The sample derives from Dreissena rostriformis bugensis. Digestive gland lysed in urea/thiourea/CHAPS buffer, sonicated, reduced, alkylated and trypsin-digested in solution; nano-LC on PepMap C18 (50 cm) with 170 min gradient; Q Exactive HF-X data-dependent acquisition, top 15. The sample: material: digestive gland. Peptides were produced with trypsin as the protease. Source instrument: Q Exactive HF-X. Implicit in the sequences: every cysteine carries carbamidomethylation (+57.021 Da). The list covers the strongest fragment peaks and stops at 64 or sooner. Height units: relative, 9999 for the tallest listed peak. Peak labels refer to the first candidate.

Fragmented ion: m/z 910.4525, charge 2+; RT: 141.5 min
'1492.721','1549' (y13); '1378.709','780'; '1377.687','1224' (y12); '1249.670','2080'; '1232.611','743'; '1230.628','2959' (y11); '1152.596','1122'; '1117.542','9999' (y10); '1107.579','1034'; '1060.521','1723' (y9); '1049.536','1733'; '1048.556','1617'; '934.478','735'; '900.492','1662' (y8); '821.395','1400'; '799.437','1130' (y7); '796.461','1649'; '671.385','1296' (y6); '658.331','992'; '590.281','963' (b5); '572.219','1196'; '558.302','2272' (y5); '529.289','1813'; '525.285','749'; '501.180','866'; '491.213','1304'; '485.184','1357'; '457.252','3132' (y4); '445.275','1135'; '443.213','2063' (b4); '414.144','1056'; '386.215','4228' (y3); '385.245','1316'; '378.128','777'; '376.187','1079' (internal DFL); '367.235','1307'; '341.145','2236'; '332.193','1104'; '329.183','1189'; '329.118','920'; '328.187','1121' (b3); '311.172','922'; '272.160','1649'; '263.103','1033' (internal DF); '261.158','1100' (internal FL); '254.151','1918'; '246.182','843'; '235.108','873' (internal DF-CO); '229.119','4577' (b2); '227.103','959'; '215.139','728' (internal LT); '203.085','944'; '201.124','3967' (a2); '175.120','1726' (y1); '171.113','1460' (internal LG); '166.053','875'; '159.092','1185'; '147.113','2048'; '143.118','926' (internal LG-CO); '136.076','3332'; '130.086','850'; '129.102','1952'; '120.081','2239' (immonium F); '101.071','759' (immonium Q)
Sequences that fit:
1. DLVDFLGCTQLTAPNR, 99%
Error: -1.6 ppm; Source protein: N-acetylneuraminate lyase (DPMN_169901, A0A9D4IDS4); Precursor neutral mass: 1818.890 Da; Order taken from the database: D1-L2, P14-N15